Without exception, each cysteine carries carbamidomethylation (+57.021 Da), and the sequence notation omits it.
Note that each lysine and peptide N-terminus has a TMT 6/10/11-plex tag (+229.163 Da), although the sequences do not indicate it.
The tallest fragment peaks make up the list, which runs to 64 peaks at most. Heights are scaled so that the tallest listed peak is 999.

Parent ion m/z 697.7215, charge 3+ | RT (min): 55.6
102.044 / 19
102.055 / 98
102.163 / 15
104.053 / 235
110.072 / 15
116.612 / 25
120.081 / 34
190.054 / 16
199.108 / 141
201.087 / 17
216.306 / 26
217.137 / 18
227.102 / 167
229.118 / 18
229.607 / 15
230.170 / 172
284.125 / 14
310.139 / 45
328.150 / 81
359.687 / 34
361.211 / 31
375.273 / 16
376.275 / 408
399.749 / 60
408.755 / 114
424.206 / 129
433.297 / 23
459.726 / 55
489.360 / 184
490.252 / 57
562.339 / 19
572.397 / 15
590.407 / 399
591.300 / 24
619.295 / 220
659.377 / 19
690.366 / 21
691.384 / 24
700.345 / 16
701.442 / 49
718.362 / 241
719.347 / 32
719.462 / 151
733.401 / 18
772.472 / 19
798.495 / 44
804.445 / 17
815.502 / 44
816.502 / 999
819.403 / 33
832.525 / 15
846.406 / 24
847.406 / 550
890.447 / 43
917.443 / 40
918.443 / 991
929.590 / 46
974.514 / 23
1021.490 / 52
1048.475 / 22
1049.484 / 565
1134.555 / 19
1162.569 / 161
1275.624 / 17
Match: MEEVEAMLLPETLK (high, 99%)
Elemental formula: C87[13C]8H161N17[15N]2O28S2 | Bond coverage: 12 of 13 | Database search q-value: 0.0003 | Species: Homo sapiens | Stretches of unproven order: P10-E11
Annotation:
mz,ion
102.055,imm E
104.053,imm M
199.108,internal PE-CO
201.087,internal EA
227.102,internal PE
229.118,internal EV
230.170,tag ion
310.139,internal PET-H2O
328.150,internal PET
361.211,b1
376.275,y1
399.749,y5-H2O++
408.755,y5++
489.360,y2
490.252,b2
572.397,y3-H2O
590.407,y3
591.300,a3
619.295,b3
690.366,a4
701.442,y4-H2O
718.362,b4
798.495,y5-H2O
816.502,y5
847.406,b5
890.447,a6
918.443,b6
929.590,y6
1021.490,a7
1049.484,b7
1162.569,b8

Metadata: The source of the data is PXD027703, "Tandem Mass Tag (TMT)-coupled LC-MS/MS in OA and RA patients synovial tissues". The origin of the sample is Homo sapiens. Quantitative proteomics comparing synovial tissue from rheumatoid arthritis and osteoarthritis patients undergoing joint replacement. Patient samples were pooled into three groups per disease, TMT-labelled, combined into one multiplex and fractionated by high pH reversed phase; each run is one fraction of the mixed sample. The sample: run type: fraction series; material: synovial tissue; mixed groups: rheumatoid arthritis pools and osteoarthritis pools; extract: high pH reversed-phase peptide fraction. Peptides were generated by digestion with trypsin. Instrument = Q Exactive; fragmentation = HCD.